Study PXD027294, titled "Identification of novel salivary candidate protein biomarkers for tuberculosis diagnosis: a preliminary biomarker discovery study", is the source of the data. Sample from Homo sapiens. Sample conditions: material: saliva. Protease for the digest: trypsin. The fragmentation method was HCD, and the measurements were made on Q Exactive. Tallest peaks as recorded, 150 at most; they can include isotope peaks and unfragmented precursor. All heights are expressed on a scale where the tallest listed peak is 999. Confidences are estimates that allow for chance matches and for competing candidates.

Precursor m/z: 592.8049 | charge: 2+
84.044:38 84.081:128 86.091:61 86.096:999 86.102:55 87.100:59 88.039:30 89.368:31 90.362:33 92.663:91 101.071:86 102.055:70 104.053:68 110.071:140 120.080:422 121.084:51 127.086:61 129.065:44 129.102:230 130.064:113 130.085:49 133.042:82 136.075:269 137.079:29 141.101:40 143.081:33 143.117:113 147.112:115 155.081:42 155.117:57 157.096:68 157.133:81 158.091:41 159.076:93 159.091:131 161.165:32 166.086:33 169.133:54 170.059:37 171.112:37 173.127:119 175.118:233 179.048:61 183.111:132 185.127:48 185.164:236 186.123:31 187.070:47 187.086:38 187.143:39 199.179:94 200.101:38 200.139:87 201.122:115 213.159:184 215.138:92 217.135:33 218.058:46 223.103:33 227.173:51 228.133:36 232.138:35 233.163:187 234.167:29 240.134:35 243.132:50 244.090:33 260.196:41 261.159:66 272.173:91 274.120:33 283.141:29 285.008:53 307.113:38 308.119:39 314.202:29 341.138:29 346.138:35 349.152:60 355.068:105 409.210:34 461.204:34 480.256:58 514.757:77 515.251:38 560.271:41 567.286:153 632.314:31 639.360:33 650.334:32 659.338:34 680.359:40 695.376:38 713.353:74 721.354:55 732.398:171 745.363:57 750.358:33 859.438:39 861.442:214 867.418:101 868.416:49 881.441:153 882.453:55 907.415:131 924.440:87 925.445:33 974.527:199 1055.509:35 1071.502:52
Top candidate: LFGEK[+43.0058]SASFR
Certainty: 0.40
Runners-up: [+43.0058]-LFGEKSASFR 0.30
Assignments, taking the likeliest candidate:
| m/z | ion |
|---|---|
| 175.118 | y1+ |
| 480.256 | y4+ |
| 567.286 | y5+ |
| 867.418 | y7+ |
| 924.440 | y8+ |
| 1071.502 | y9+ |
| 261.159 | b2+ |
| 158.091 | y1-NH3+ |
| 721.354 | y6-NH3+ |
| 907.415 | y8-NH3+ |
| 233.163 | a2+ |
| 84.044 | E-H2O immonium |
| 86.096 | L/I immonium |
| 102.055 | E immonium |
| 120.080 | F immonium |
| 87.100 | L/I immonium iso1 |
| 121.084 | F immonium iso1 |
| 234.167 | a2+ iso1 |
| 868.416 | y7+ iso1 |
| 925.445 | y8+ iso1 |